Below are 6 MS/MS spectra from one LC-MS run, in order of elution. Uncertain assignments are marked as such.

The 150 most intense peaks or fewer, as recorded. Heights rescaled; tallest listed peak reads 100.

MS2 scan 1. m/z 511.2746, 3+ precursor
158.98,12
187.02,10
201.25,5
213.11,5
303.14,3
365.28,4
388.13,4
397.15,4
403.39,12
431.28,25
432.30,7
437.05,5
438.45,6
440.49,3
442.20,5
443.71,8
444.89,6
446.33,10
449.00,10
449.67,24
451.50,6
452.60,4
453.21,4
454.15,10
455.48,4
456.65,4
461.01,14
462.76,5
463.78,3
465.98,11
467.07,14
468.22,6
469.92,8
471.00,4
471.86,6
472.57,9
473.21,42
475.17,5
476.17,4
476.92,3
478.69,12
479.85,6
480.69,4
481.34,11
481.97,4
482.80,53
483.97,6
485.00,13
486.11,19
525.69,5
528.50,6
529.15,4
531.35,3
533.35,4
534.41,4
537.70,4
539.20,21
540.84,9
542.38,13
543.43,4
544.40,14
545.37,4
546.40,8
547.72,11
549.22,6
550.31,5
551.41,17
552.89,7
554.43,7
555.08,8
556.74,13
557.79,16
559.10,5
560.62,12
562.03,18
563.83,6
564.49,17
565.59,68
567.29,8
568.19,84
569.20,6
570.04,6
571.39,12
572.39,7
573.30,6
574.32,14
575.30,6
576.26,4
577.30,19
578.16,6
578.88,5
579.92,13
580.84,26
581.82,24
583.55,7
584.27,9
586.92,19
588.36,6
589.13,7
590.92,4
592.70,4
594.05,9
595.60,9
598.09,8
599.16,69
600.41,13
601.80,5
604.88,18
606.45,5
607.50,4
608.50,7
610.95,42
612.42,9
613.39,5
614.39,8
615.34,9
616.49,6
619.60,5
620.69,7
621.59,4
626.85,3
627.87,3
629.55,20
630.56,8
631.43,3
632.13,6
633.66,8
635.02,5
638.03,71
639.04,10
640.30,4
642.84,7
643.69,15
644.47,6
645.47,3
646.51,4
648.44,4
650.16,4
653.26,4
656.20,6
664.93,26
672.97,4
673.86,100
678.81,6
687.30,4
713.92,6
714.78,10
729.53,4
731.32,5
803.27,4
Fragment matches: 158.98 a2, 187.02 b2, 303.14 y2, 431.28 y3, 432.30 y3 iso1, 473.21 y13 3+, 544.40 y4, 545.37 y4 iso1, 551.41 b11 2+, 567.29 b6-H2O, 568.19 b6-NH3, 569.20 b6-NH3 iso1, 580.84 y10 2+, 615.34 y5 or b12 2+, 638.03 y11 2+, 673.86 y12 2+, 729.53 y6
Possible sequences:
* DAANGRAFNALKQR | 99%

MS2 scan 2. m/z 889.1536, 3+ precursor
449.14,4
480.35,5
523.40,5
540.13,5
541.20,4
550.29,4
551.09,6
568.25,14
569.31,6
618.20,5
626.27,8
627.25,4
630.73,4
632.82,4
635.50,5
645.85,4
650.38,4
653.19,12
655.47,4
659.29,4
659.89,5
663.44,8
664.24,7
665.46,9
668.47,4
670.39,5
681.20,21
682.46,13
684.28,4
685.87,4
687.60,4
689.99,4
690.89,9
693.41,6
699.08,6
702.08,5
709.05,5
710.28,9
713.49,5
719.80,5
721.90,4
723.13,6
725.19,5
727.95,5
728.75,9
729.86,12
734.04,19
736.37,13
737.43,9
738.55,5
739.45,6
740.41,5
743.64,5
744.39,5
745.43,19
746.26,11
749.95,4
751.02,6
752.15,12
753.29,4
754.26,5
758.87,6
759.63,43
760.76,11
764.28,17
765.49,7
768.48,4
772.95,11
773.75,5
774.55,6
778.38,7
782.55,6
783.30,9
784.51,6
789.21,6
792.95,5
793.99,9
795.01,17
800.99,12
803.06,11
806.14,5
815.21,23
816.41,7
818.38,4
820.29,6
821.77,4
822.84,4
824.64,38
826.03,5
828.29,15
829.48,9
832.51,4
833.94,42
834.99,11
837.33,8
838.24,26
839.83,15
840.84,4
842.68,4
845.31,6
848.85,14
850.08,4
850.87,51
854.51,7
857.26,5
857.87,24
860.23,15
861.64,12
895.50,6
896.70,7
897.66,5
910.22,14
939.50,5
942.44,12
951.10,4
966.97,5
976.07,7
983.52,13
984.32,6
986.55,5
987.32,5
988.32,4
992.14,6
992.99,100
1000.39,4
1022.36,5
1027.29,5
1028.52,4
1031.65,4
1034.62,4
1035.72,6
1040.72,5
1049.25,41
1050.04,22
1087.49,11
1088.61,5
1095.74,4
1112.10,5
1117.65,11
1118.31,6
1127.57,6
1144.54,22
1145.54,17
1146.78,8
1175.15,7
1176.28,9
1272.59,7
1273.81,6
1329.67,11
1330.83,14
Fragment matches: 568.25 b5, 569.31 b5 iso1, 665.46 y12 2+, 681.20 b6, 729.86 y13 2+, 736.37 y6, 833.94 b23 3+, 850.87 y23 3+, 895.50 b8, 986.55 y8, 992.99 y18 2+, 1049.25 y19 2+, 1087.49 y9, 1088.61 y9 iso1, 1117.65 y20 2+, 1144.54 y10, 1145.54 y10 iso1, 1272.59 y11, 1329.67 y12
Possible sequences:
* DSIDHITIPSKKGKGTLHRVSEVF as its M+1 isotope | 99%

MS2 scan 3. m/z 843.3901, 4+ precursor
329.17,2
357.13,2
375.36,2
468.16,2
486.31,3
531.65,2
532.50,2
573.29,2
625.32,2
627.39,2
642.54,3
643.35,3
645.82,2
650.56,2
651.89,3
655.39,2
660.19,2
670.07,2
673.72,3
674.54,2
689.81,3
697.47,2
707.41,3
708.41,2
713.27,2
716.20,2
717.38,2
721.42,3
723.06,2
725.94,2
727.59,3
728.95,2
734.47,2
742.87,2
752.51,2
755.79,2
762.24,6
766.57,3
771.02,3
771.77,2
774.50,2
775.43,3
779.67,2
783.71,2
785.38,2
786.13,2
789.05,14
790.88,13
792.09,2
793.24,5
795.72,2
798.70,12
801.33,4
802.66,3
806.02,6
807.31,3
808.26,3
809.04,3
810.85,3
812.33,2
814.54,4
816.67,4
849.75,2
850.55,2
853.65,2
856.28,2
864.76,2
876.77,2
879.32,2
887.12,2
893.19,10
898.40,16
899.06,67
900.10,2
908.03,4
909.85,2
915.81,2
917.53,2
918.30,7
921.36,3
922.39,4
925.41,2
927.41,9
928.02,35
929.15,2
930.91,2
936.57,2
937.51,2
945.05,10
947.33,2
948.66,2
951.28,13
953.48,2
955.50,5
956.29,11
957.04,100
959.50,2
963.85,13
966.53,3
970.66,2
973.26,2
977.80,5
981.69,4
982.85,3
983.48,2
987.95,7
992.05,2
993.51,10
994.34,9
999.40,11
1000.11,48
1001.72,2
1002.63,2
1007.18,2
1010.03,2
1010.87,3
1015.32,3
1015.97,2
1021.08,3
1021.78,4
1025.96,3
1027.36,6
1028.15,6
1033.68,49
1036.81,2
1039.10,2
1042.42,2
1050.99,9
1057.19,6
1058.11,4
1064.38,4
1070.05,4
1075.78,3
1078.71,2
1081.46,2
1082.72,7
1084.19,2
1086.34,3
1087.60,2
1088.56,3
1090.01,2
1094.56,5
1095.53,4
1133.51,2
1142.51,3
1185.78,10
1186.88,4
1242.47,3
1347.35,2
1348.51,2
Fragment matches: 775.43 b8, 790.88 y23 3+, 798.70 y16 2+, 898.40 y8, 927.41 y27 3+, 1050.99 y31-H2O 3+, 1088.56 b11, 1094.56 y10, 1185.78 y23 2+
Possible sequences:
* DSATESSPLLSYTGNHN[Deamidated]GAGTSKPVNNHGSIEQ | 50%
* DSATESSPLLSYTGNHNGAGTSKPVNNHGSIEQ[Deamidated] | 25%
* DSATESSPLLSYTGNHNGAGTSKPVNN[Deamidated]HGSIEQ | 10%
* DSATESSPLLSYTGN[Deamidated]HNGAGTSKPVNNHGSIEQ | 5%

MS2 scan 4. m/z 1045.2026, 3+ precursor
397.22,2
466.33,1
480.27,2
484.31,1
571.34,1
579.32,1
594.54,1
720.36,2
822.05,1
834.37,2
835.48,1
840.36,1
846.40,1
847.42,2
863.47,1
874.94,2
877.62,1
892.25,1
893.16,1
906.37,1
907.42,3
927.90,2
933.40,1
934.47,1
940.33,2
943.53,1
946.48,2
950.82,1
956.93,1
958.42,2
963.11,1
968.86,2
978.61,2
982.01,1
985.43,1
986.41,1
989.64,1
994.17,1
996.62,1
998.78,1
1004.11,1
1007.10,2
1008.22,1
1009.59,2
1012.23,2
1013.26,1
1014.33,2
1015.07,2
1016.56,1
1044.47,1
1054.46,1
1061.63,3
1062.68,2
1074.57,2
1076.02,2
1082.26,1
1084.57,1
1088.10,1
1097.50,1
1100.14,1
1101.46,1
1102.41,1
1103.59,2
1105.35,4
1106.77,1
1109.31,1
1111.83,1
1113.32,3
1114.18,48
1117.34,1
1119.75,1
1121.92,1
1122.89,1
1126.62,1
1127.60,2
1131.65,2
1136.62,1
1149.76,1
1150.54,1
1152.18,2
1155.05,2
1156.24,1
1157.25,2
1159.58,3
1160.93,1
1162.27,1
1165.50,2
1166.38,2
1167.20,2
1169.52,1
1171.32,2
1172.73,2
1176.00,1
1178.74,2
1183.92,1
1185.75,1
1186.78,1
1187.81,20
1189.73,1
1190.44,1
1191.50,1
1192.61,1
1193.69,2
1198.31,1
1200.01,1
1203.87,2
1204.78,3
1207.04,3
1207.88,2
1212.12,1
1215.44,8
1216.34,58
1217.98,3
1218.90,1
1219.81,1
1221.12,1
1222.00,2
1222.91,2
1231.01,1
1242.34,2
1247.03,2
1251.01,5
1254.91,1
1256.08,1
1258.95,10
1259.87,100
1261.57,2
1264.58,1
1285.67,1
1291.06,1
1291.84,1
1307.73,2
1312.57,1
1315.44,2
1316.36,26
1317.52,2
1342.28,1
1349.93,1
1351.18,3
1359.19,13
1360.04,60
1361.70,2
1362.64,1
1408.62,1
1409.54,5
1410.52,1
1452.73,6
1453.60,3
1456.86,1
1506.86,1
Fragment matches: 958.42 y16 2+, 1015.07 y17 2+, 1061.63 y9, 1062.68 y9 iso1, 1114.18 y19 2+, 1159.58 y10-NH3, 1187.81 y20 2+, 1216.34 y21 2+, 1259.87 y22 2+, 1316.36 y23 2+, 1360.04 y24 2+, 1409.54 y25 2+, 1452.73 y26 2+
Possible sequences:
* DISVSISGFPTIMFFKAN[Deamidated]DKVNPVRYEG as its M+1 isotope | 75%
* DISVSISGFPTIMFFKANDKVN[Deamidated]PVRYEG as its M+1 isotope | 15%

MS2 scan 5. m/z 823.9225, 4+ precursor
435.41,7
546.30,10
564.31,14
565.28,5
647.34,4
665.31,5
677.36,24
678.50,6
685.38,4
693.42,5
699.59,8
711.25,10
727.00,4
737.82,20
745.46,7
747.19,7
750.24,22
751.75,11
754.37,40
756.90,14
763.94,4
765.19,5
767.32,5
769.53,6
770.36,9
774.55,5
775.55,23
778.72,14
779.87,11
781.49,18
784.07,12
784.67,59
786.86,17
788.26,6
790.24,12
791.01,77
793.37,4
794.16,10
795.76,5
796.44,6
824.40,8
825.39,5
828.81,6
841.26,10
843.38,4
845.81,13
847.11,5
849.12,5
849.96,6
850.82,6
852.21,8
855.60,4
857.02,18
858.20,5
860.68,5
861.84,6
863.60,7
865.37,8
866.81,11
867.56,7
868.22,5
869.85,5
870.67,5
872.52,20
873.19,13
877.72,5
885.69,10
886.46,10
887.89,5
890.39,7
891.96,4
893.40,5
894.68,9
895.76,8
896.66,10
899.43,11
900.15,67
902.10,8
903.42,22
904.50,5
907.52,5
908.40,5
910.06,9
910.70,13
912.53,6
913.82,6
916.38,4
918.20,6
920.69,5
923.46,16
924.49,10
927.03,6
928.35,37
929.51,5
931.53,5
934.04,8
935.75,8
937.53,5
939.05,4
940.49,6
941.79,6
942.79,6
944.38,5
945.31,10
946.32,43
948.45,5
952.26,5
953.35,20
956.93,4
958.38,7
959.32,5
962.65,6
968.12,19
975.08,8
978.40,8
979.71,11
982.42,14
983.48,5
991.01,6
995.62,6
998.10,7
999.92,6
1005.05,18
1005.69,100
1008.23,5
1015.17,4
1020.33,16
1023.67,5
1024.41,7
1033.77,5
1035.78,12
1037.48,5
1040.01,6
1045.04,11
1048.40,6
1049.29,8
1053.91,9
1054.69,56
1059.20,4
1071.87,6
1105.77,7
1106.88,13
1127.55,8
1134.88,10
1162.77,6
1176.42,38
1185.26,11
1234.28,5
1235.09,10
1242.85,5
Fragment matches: 546.30 y4-H2O, 564.31 y4, 565.28 y4 iso1, 677.36 y5, 678.50 y5 iso1, 923.46 y7, 924.49 y7 iso1, 946.32 b17 2+, 1054.69 b28 3+, 1134.88 b21 2+, 1185.26 b22 2+
Possible sequences:
* DTLKESFERARSEALASFGDGTVFIERFL as its M+1 isotope | 99%

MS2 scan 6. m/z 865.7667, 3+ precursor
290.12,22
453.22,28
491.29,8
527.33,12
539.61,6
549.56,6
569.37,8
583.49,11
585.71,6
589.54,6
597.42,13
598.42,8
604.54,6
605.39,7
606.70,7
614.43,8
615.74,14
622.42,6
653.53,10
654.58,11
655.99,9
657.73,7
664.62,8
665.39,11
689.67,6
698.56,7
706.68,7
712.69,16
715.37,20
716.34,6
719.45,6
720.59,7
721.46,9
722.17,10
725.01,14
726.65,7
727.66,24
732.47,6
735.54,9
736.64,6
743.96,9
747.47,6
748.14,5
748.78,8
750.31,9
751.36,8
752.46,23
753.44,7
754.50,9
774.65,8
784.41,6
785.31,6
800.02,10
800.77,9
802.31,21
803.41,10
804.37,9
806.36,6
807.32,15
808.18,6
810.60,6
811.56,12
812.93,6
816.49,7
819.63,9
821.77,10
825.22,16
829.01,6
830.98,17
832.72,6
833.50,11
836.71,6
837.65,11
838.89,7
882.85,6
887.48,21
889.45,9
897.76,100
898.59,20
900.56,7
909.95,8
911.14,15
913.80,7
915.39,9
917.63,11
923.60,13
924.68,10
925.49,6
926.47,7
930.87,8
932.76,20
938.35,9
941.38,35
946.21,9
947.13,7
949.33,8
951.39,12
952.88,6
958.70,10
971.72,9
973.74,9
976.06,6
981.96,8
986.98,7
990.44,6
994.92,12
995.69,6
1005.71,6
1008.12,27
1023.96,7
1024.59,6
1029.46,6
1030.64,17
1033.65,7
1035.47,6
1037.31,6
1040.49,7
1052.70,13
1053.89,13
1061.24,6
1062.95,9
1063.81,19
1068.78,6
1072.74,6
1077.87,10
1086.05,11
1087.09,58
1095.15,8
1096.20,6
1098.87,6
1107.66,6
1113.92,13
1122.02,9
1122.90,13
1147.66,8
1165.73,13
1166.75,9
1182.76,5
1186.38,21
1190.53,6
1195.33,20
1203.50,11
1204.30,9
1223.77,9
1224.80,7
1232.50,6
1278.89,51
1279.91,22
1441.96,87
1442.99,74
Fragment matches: 453.22 y4-H2O, 715.37 y6, 716.34 y6 iso1, 727.66 b14 2+, 802.31 y7, 803.41 y7 iso1, 897.76 b17 2+, 915.39 y8, 941.38 b18 2+, 1029.46 y9, 1113.92 b21 2+, 1195.33 b22 2+, 1223.77 b23 2+
Possible sequences:
* [Delta:H(2)C(2)]-DAKVGPSEATLLNMLNISPFTYGM | 30%
* none of these | 70%

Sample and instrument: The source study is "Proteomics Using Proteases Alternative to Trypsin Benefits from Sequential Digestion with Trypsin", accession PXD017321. The sample comes from Schizosaccharomyces pombe OY26. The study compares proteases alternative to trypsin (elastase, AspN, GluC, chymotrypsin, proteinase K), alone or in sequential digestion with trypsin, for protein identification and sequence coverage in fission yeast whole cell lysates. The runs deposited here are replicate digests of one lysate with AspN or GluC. Recorded for this sample: strain: oy26; material: whole cell lysate; extract: in-gel digest with AspN. The enzyme used for digestion was Asp-N. Fragmentation was carried out by CID, with LTQ Orbitrap Elite as the instrument. Expect fragment mass errors of up to 0.5 m/z.